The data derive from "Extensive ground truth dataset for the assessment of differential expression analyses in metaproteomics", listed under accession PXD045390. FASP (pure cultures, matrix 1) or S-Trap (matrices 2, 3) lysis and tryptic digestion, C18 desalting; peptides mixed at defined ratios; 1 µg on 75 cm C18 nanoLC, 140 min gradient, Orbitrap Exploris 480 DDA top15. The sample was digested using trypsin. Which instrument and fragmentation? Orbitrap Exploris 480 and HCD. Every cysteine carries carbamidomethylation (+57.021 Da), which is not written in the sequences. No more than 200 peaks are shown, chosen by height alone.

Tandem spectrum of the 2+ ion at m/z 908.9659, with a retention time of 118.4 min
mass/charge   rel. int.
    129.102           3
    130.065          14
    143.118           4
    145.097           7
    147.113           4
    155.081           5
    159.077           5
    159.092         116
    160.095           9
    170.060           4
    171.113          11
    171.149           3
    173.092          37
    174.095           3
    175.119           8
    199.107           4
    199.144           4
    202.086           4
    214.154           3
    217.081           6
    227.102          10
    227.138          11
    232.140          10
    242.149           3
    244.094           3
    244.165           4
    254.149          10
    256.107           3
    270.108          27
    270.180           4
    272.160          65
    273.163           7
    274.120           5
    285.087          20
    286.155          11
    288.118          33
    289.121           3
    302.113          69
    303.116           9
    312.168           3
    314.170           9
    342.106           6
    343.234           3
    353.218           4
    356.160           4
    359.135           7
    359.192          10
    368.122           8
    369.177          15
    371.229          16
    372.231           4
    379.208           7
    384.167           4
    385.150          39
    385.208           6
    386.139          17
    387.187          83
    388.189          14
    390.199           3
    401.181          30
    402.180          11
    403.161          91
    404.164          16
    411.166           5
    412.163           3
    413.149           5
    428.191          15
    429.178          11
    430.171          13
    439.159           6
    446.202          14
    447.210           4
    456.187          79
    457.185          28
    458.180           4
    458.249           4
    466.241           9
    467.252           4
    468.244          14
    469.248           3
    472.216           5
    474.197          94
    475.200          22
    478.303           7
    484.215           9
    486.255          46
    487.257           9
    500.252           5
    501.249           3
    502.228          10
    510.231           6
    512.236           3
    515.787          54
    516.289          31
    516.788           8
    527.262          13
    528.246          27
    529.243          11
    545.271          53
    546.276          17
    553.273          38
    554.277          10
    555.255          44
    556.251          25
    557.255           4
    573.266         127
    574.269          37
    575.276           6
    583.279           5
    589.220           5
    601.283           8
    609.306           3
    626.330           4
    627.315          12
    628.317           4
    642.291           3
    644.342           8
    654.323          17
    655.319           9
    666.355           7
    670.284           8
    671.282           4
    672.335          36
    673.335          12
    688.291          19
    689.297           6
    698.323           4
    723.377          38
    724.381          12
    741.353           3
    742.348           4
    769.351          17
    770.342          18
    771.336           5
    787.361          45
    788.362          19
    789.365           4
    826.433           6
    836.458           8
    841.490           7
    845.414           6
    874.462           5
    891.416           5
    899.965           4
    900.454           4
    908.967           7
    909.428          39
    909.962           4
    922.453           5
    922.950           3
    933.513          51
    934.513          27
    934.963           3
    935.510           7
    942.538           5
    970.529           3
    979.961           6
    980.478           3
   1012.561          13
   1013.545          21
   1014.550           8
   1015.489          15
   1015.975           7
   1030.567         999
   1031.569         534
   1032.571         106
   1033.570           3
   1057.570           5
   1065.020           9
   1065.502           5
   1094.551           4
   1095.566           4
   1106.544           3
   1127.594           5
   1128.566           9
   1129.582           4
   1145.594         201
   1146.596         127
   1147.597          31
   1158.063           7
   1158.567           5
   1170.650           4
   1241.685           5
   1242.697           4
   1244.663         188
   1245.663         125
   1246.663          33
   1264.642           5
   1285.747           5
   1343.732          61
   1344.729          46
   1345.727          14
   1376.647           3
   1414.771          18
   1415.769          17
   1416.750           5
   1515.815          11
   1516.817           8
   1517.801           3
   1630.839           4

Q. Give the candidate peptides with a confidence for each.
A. WDTAVVDPPLGISSFGR (firm)

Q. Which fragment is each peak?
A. 143.118 -> int. AV-CO, 145.097 -> int. TA-CO, 155.081 -> int. TA-H2O, 159.092 -> immonium W, 160.095 -> immonium W isotope, 171.113 -> int. AV, 171.149 -> int. VV-CO, 173.092 -> int. TA, 174.095 -> int. TA isotope, 175.119 -> y1, 199.144 -> int. VV, 217.081 -> int. DT, 232.140 -> y2, 254.149 -> int. TAV-H2O, 270.108 -> int. DTA-H2O, 270.180 -> int. AVV, 272.160 -> int. TAV, 273.163 -> int. TAV isotope, 274.120 -> a2, 288.118 -> int. DTA, 289.121 -> int. DTA isotope, 302.113 -> b2, 303.116 -> b2 isotope, 314.170 -> int. VVD, 371.229 -> int. TAVV, 372.231 -> int. TAVV isotope, 379.208 -> y3, 385.150 -> b3-H2O, 385.208 -> int. AVVD, 387.187 -> int. DTAV, 388.189 -> int. DTAV isotope, 403.161 -> b3, 404.164 -> b3 isotope, 446.202 -> a4, 456.187 -> b4-H2O, 466.241 -> y4, 474.197 -> b4, 475.200 -> b4 isotope, 478.303 -> int. PPLGI, 515.787 -> y10 2+, 516.289 -> y10 2+ isotope, 516.788 -> y10 2+ 2nd isotope, 545.271 -> a5, 546.276 -> a5 isotope, 553.273 -> y5, 554.277 -> y5 isotope, 555.255 -> b5-H2O, 573.266 -> b5, 574.269 -> b5 isotope, 575.276 -> b5 2nd isotope, 644.342 -> a6, 654.323 -> b6-H2O, 666.355 -> y6, 672.335 -> b6, 673.335 -> b6 isotope, 723.377 -> y7, 724.381 -> y7 isotope, 769.351 -> b7-H2O, 787.361 -> b7, 788.362 -> b7 isotope, 789.365 -> b7 2nd isotope, 836.458 -> y8, 899.965 -> precursor-H2O 2+, 900.454 -> precursor-NH3 2+, 908.967 -> precursor 2+, 933.513 -> y9, 934.513 -> y9 isotope, 935.510 -> y9 2nd isotope, 1012.561 -> y10-H2O, 1013.545 -> y10-NH3, 1014.550 -> y10-NH3 isotope, 1030.567 -> y10, 1031.569 -> y10 isotope, 1032.571 -> y10 2nd isotope, 1033.570 -> y10 3rd isotope, 1094.551 -> b10, 1128.566 -> y11-NH3, 1145.594 -> y11, 1146.596 -> y11 isotope, 1147.597 -> y11 2nd isotope, 1244.663 -> y12, 1245.663 -> y12 isotope, 1246.663 -> y12 2nd isotope, 1343.732 -> y13, 1344.729 -> y13 isotope, 1345.727 -> y13 2nd isotope, 1414.771 -> y14, 1415.769 -> y14 isotope, 1515.815 -> y15, 1516.817 -> y15 isotope, 1630.839 -> y16

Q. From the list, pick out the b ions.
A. b2, b3, b4, b5, b6, b7 and b10.

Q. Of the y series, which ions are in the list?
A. y1, y2, y3, y4, y5, y6, y7, y8, y9, y10, y11, y12, y13, y14, y15 and y16.

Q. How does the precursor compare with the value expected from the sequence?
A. The error is +0.9 ppm, given a calculated m/z of 908.9651.